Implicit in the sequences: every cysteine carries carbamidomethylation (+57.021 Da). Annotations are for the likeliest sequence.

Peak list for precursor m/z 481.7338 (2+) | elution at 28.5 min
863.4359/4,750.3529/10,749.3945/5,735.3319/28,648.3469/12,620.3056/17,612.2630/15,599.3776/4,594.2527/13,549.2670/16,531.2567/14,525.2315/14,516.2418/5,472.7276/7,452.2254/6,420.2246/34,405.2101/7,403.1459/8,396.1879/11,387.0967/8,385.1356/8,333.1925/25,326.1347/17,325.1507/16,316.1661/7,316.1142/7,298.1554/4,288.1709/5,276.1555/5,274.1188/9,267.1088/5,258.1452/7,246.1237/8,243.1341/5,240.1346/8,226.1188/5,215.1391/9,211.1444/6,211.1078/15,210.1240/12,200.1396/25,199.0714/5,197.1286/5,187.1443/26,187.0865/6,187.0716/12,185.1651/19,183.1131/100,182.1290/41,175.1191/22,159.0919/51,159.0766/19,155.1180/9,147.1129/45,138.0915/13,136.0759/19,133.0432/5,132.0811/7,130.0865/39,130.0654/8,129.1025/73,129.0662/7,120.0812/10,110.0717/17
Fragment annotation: 147.11 -> y1 | 333.19 -> y2 | 420.22 -> y3 | 549.27 -> y4 | 620.31 -> y5 | 735.33 -> y6 | 129.10 -> y1-H2O | 130.09 -> y1-NH3 | 316.17 -> y2-NH3 | 531.26 -> y4-H2O | 210.12 -> b2-H2O | 211.11 -> b2-NH3 | 325.15 -> b3-H2O | 326.13 -> b3-NH3 | 396.19 -> b4-H2O | 525.23 -> b5-H2O | 612.26 -> b6-H2O | 200.14 -> a2 | 472.73 -> parent-H2O²⁺ | 159.08 -> DA-CO internal | 187.07 -> DA internal | 246.12 -> SW-CO internal | 274.12 -> SW internal | 316.11 -> DAE internal | 403.15 -> DAES internal | 159.09 -> immonium W
Shortlist: {"QVDAESWK": "almost certain, 99%"}
Modified residues: none
Mass error: +2.6 ppm
Intensity explained: 54%
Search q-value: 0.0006
From protein: Threonine--tRNA ligase 1, cytoplasmic (Tars1, Q9D0R2)
Protein positions: 91-98
Species: Mus musculus
Stretches of unproven order: Q1-V2

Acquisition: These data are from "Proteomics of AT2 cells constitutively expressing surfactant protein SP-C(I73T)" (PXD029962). The sample was prepared from Mus musculus. AT2 cells isolated, proteins extracted by MPLEx, reduced, alkylated, trypsin digested, C18 desalted; nanoLC (70 cm C18) on Q Exactive HF-X, data-dependent HCD, label-free. Experimental condition: strain: C57BL/6J; material: isolated lung alveolar type 2 cells; genotype: wild type (WT/CreERT). Digestion of the proteins employed trypsin. Fragmented using HCD.